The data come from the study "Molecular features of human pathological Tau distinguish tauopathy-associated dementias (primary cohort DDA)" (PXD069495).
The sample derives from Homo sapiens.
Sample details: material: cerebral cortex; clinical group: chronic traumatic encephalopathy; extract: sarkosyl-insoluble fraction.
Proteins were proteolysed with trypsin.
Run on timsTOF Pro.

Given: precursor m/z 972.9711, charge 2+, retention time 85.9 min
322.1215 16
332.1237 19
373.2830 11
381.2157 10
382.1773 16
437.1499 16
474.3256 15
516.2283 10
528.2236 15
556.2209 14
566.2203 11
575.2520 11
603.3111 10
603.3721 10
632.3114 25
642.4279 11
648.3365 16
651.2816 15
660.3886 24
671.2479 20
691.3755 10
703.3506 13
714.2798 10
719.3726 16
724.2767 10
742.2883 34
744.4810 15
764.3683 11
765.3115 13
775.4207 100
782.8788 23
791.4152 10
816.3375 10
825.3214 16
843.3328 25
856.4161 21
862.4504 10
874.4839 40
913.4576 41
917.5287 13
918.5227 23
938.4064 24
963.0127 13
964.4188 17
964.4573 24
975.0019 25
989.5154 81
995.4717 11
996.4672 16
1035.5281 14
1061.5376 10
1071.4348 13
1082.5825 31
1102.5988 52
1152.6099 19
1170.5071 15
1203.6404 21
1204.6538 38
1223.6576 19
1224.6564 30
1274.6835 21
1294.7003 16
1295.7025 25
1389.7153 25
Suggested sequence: SFFC(pam)DATLDVDGETLIK
Probability correct: 99%
Could also be: n/a
PTMs: propionamide on C4; Formula: C86H133N19O30S; Share of listed intensity explained: 50%; Bond coverage: 12 of 16; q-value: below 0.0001; From protein: Intercellular adhesion molecule 5 (ICAM5, Q9UMF0); Location: 380-396; Species: Homo sapiens; Measured neutral mass: 1943.928 Da; Order not fixed by the main ion series: S1-F3, L15-K17
Peak assignments:
- 373.2830: y3
- 474.3256: y4
- 603.3721: y5
- 660.3886: y6
- 775.4207: y7
- 874.4839: y8
- 989.5154: y9
- 1102.5988: y10
- 1203.6404: y11
- 1274.6835: y12
- 1389.7153: y13
- 382.1773: b3
- 556.2209: b4
- 671.2479: b5
- 742.2883: b6
- 843.3328: b7
- 1071.4348: b9
- 1170.5071: b10
- 724.2767: b6-H2O
- 825.3214: b7-H2O
- 938.4064: b8-H2O
- 528.2236: a4
- 964.4573: precursor-NH3^2+
- 322.1215: internal FC(pam)
- 437.1499: internal FC(pam)D